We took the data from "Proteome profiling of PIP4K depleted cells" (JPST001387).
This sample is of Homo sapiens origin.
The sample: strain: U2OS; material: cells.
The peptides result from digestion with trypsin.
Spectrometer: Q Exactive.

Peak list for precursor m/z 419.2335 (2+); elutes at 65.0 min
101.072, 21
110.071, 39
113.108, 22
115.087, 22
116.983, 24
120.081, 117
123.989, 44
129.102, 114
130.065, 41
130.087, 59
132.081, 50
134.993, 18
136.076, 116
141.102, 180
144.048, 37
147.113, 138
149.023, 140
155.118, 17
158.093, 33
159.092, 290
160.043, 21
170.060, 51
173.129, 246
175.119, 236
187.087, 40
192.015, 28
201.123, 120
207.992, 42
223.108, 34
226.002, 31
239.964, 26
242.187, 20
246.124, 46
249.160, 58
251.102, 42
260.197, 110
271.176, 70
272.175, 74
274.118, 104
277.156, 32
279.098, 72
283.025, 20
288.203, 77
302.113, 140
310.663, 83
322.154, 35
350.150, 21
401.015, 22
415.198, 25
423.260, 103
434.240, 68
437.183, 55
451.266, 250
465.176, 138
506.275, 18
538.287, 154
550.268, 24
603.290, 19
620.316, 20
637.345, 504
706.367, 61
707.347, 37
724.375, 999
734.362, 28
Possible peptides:
- LSRGNYK [about even]
- LSGRNYK [less likely]
Two adjacent residues could be the other way round.
Measured neutral mass: 836.452 Da
Fragment assignments (top candidate):
* 147.113 = y_1
* 637.345 = y_5
* 724.375 = y_6
* 201.123 = b_2
* 129.102 = y_1-H2O
* 130.087 = y_1-NH3
* 620.316 = y_5-NH3
* 310.663 = y_5-NH3++
* 706.367 = y_6-H2O
* 707.347 = y_6-NH3
* 173.129 = a_2
* 136.076 = imm(Y)